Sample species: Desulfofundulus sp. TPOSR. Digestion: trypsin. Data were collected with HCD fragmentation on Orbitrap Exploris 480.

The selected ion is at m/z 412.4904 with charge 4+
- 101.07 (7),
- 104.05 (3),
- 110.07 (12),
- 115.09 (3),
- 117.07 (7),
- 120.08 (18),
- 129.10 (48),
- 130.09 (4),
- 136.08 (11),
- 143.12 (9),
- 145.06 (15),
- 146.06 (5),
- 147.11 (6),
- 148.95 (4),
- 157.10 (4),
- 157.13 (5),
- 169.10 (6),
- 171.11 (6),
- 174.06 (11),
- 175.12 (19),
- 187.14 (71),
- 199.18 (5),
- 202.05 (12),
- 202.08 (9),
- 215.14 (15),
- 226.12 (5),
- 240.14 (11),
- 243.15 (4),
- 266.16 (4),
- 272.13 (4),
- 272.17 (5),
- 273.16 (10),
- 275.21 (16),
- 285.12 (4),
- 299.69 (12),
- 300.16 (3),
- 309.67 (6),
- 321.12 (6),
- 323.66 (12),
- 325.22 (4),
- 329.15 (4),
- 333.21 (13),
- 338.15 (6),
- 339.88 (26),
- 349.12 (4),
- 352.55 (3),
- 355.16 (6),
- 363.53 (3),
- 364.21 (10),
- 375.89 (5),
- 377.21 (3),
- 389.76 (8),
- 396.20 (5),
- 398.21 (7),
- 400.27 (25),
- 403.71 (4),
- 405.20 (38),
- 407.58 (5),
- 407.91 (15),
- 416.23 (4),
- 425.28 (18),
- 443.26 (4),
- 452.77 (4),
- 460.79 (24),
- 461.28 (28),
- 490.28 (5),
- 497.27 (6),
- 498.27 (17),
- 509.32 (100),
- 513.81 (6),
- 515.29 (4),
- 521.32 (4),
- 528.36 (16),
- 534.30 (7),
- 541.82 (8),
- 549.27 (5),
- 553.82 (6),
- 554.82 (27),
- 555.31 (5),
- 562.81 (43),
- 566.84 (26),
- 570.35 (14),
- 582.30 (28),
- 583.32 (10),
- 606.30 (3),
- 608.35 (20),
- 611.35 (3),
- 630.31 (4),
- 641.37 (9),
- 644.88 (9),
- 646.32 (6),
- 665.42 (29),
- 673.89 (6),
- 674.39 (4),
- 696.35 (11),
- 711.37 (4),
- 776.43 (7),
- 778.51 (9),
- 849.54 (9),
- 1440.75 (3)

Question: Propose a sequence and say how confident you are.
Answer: TLSGGVDPAALHKPKR
Probability correct: 99%

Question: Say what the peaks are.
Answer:
* 110.07 = imm H
* 175.12 = y(1)
* 187.14 = a(2)
* 202.08 = internal SGG
* 215.14 = b(2)
* 240.14 = internal PAA
* 272.13 = internal GVD
* 329.15 = internal GGVD
* 333.21 = y(5)^2
* 339.88 = y(9)^3
* 355.16 = internal DPAA
* 389.76 = y(6)^2
* 398.21 = b(5)-18
* 400.27 = y(3)
* 425.28 = y(7)^2
* 460.79 = y(8)^2
* 490.28 = internal PAALH
* 497.27 = b(6)-18
* 509.32 = y(9)^2
* 528.36 = y(4)
* 566.84 = y(10)^2
* 630.31 = b(7)
* 644.88 = y(12)^2
* 665.42 = y(5)
* 778.51 = y(6)
* 849.54 = y(7)